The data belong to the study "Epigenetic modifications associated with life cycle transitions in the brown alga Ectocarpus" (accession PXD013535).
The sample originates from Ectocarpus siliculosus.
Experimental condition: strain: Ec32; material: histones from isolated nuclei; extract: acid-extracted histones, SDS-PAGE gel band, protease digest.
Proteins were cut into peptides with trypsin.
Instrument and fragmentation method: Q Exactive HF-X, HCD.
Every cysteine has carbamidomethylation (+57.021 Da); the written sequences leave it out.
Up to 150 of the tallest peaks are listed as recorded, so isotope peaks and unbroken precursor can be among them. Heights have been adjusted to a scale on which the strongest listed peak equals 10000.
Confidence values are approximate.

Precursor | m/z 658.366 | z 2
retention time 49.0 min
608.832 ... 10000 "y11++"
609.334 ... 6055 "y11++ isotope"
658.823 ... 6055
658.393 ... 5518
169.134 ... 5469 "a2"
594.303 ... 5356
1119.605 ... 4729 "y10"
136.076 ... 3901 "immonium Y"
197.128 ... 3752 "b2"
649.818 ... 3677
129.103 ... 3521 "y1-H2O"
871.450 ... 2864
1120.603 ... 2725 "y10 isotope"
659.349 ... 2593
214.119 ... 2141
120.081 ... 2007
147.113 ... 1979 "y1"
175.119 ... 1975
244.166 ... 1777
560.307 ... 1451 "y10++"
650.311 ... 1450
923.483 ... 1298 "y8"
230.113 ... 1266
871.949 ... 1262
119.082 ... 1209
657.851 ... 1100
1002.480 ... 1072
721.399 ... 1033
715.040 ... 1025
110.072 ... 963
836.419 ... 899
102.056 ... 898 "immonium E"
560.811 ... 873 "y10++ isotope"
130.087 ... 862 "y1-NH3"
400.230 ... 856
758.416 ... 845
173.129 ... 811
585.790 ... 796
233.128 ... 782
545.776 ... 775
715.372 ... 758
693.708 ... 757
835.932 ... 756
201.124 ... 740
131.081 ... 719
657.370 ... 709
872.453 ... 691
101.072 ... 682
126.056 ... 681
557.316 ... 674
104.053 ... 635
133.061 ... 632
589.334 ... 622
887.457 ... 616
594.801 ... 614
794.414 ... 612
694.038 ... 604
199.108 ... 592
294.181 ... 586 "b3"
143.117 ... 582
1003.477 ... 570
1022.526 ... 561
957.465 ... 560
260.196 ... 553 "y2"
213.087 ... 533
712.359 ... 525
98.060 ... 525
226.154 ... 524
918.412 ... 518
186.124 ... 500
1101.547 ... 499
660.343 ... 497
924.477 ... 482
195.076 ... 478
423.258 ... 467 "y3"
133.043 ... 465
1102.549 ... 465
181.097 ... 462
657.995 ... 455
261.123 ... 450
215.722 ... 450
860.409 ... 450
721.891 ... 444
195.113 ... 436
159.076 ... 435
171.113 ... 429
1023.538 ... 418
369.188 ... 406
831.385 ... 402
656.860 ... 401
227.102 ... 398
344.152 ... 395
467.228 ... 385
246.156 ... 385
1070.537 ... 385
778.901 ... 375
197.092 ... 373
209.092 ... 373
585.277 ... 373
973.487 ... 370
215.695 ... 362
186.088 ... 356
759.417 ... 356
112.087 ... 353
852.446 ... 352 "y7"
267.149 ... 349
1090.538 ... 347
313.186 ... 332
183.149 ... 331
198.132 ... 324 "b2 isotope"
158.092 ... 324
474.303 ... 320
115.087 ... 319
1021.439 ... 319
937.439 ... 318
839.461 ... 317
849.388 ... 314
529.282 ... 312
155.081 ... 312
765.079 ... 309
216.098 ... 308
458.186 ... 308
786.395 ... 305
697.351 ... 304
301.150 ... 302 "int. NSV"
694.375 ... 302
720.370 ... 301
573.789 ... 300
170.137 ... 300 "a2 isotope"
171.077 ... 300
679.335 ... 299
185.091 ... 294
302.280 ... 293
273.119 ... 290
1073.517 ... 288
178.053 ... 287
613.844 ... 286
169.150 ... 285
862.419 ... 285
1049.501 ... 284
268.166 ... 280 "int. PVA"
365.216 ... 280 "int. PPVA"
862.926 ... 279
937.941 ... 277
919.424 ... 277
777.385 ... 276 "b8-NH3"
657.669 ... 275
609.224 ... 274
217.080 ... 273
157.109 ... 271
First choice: VPPVAENSVYIK
Certainty: 99%
Lower-ranked matches: none found
Mods: none; Calculated monoisotopic mass: 1314.7184 Da; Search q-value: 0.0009; Observed mass: 1314.717 Da; Residues whose order the peaks leave open: E6-V9